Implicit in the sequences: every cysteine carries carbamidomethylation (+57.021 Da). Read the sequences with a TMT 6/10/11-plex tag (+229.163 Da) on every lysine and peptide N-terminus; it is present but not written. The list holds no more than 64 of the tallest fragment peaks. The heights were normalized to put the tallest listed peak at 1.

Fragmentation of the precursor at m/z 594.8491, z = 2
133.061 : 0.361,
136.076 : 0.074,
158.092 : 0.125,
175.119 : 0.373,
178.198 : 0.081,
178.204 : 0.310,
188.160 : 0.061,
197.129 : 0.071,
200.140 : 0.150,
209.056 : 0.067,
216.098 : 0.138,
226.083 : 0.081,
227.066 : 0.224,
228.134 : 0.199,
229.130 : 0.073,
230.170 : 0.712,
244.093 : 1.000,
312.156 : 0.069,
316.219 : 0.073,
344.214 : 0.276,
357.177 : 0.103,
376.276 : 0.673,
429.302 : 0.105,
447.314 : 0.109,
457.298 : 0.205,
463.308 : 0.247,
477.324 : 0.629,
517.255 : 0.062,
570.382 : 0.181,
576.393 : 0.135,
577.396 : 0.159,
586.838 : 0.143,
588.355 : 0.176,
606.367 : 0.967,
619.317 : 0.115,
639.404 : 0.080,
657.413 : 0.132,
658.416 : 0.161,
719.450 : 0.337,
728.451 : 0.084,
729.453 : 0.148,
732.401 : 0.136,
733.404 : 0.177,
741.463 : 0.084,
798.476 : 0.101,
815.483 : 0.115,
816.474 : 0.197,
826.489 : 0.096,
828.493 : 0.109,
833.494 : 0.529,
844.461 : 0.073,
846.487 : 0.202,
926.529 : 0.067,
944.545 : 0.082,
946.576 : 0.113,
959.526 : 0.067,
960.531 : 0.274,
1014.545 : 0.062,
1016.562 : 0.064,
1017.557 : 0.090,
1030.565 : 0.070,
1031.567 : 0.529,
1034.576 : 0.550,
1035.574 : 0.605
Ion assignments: 230.170: tag ion, 175.119: y1, 344.214: b1, 457.298: b2, 570.382: b3, 732.401: y7, 657.413: b4, 158.092: y1-NH3, 815.483: b6, 619.317: y6, 429.302: a2, 728.451: b5, 639.404: b4-H2O, 229.130: y2-NH3, 316.219: a1
Candidate: NLLSASQAR
Reliability: 99%
Mods: only the fixed ones | Formula: C47[13C]4H90N15[15N]O16 | Precursor error: +0.9 ppm | Matched intensity: 20% | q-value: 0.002 | Organism: Mus musculus | Residues whose order the peaks leave open: Q7-A8

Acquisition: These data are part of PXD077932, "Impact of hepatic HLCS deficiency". Taxon: Mus musculus. Conditions of this sample: run type: fraction series; material: liver; genotype: Hlcs floxed; time: 24 h fasted; tmt mix: eGFP-injected control and iCre-injected Hlcs liver knockout; fraction: 6. Digest: trypsin. Which instrument and fragmentation? Orbitrap Fusion Lumos and HCD.